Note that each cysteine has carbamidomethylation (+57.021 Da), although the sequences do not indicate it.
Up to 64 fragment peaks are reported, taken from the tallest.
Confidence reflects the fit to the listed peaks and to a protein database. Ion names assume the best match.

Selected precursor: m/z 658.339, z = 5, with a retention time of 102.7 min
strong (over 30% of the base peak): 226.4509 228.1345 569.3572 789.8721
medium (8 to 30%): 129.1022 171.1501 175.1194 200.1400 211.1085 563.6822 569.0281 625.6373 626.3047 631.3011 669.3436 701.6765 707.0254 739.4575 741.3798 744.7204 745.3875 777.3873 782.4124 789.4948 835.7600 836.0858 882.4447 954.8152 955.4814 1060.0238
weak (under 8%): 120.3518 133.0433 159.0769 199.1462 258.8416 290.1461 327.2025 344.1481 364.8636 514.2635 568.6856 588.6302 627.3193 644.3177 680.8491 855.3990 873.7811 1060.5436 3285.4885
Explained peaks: 228.1345 (b2) | 789.8721 (y14 2+) | 744.7204 (y20 3+) | 1060.0238 (y19 2+) | 211.1085 (b2-NH3) | 707.0254 (y19 3+) | 200.1400 (a2) | 954.8152 (y25 3+) | 631.3011 (y17 3+) | 882.4447 (y16 2+) | 782.4124 (y21 3+) | 835.7600 (y22 3+) | 175.1194 (y1) | 327.2025 (b3) | 588.6302 (y16 3+) | 133.0433 (imm(C(cam))) | 644.3177 (y11 2+) | 344.1481 (int(VED)) | 514.2635 (y9 2+) | 290.1461 (y2)
First choice: VQVVEDICLLNIQGKPHGMEGALPNREDR [99%]
Formula: C139H231N43O45S2
Matched intensity: 38%
Bond coverage: 14 of 28
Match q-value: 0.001
Taxon: Homo sapiens
Neutral mass: 3286.659 Da

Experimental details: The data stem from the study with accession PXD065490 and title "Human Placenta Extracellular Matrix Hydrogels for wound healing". organism=Homo sapiens. Experimental condition: material: decellularized placental extracellular matrix. Enzyme used for proteolysis: trypsin. The data come from Orbitrap Exploris 480.